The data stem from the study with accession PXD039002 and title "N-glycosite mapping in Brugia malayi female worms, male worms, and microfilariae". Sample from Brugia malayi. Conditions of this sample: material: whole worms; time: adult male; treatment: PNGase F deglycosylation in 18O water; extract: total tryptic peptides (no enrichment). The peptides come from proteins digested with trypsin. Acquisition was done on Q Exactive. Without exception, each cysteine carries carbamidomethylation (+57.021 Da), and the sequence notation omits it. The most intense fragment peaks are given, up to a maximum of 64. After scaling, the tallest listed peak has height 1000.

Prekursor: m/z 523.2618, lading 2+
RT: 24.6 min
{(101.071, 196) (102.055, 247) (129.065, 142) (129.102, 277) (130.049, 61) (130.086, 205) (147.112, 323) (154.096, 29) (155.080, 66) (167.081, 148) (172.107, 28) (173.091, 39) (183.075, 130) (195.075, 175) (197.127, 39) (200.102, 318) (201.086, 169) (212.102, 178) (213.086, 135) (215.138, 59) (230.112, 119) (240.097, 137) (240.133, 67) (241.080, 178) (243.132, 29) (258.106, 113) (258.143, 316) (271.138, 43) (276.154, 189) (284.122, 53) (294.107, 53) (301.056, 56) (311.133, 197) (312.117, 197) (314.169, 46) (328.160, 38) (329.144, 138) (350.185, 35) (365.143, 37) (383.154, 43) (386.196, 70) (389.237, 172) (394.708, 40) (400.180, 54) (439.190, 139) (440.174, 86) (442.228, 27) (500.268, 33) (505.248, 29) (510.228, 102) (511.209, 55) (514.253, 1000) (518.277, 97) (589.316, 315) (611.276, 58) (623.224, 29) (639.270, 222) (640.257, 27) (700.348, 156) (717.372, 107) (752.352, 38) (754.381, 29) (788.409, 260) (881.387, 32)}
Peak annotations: y1 = 147.112; y2 = 276.154; y3 = 389.237; y4 = 518.277; y5 = 589.316; y6 = 717.372; y7 = 788.409; y7^2 = 394.708; b2 = 258.106; b3 = 329.144; y1-H2O = 129.102; y1-NH3 = 130.086; y2-H2O = 258.143; y4-H2O = 500.268; y6-NH3 = 700.348; y6-H2O^2 = 350.185; y7-NH3^2 = 386.196; b2-H2O = 240.097; b2-NH3 = 241.080; b3-H2O = 311.133; b3-NH3 = 312.117; b4-H2O = 439.190; b4-NH3 = 440.174; b5-H2O = 510.228; b5-NH3 = 511.209; b6-H2O = 639.270; b6-NH3 = 640.257; b7-H2O = 752.352; b8-H2O = 881.387; a1 = 101.071; a2 = 230.112; prec-H2O^2 = 514.253; int. AQ-CO = 172.107; int. EA-CO = 173.091; int. EA-H2O = 183.075; int. AQ = 200.102; int. EA = 201.086; int. EI-CO = 215.138; int. EI = 243.132; int. AQA = 271.138; int. AEI = 314.169; int. EAQA = 400.180; int. QAEI = 442.228; imm E = 102.055
Plausible peptides:
1. QEAQAEIEK (0.99)
Mods: none; Elemental formula: C43H72N12O18; Share of listed intensity explained: 82%; Bonds covered: 7 of 8; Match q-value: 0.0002; Precursor neutral mass: 1044.509 Da; Residues the ladder does not order: Q1-E2